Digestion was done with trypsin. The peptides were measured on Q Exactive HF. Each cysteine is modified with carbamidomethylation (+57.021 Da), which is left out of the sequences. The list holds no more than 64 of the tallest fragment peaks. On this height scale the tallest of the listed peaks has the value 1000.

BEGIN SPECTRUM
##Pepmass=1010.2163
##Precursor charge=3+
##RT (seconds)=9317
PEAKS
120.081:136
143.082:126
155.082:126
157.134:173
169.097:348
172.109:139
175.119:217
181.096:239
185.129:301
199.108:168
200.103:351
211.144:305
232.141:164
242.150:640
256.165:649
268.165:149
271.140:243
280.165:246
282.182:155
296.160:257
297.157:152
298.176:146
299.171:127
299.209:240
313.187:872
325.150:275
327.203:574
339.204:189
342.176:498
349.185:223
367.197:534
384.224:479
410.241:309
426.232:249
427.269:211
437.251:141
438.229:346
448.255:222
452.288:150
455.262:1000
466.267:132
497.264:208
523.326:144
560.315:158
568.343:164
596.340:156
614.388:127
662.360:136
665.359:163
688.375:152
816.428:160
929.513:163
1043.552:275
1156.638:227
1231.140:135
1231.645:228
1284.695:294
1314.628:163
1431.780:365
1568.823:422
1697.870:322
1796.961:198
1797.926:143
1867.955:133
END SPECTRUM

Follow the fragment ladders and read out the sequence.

Taking the precursor at m/z 1010.2163 with its charge of 3+, we get a neutral mass of 3027.627 Da.

y ladder, read from the C-terminal end, beginning with water plus a proton (19.018):
y1 175.119: +156.101 = R
y2 232.141: +57.022 = G
y? 560.315: +328.174 = an open gap
y? 688.375: +128.060 = Q
y? 816.428: +128.053 = Q
y? 929.513: +113.085 = L/I
y? 1043.552: +114.039 = N
y? 1156.638: +113.086 = L/I
y? 1284.695: +128.057 = Q
y? 1431.780: +147.085 = F
y? 1568.823: +137.043 = H
y? 1697.870: +129.047 = E
Subtract the last y ion from the whole peptide (MH+): 1330.76 = an open gap

b series read N-terminus first; origin at a proton (1.007):
b2 143.082: +142.075 = possibly A + A
b3 256.165: +113.083 = L/I
b4 384.224: +128.059 = Q
b5 455.262: +71.038 = A
b6 568.343: +113.081 = L/I

The complement of y 1697.870 lies 763.43 from b 568.343: an open gap

Partial sequence: (142.075 Da)LQAL(763.43 Da)EHFQLNLQQ(328.174 Da)GR. Mass does not tell L from I, so L stands for either.

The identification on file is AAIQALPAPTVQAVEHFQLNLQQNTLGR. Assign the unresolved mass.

The gap of 142.075 is AA, calculated 142.074.
The gap of 763.43 is PAPTVQAV, calculated 763.423.
The gap of 328.174 is NTL, calculated 328.175.
The whole peptide comes to 3027.625 Da, against 3027.627 measured.

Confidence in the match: 0.99
Annotated peaks: 120.08: imm. F, 143.08: b2, 157.13: AI-CO internal, 169.10: PA internal, 172.11: QA-CO internal, 175.12: y1, 181.10: PT-H2O internal, 185.13: AI internal, 199.11: PT internal, 200.10: QA internal, 211.14: LP internal, 232.14: y2, 242.15: IQ internal, 256.17: b3, 280.17: PTV-H2O internal, 282.18: ALP internal, 298.18: PTV internal, 299.17: VQA internal, 313.19: AIQ internal, 367.20: b4-NH3, 384.22: b4, 410.24: QALP internal, 426.23: PTVQ internal, 427.27: a5, 437.25: b5-H2O, 438.23: b5-NH3, 455.26: b5, 466.27: PAPTV internal, 560.32: y5, 568.34: b6, 596.34: PTVQAV internal, 688.38: y6, 816.43: y7, 929.51: y8, 1043.55: y9, 1156.64: y10, 1231.14: y22++, 1231.65: y22++ isotope, 1284.70: y11, 1431.78: y12, 1568.82: y13, 1697.87: y14, 1796.96: y15, 1867.96: y16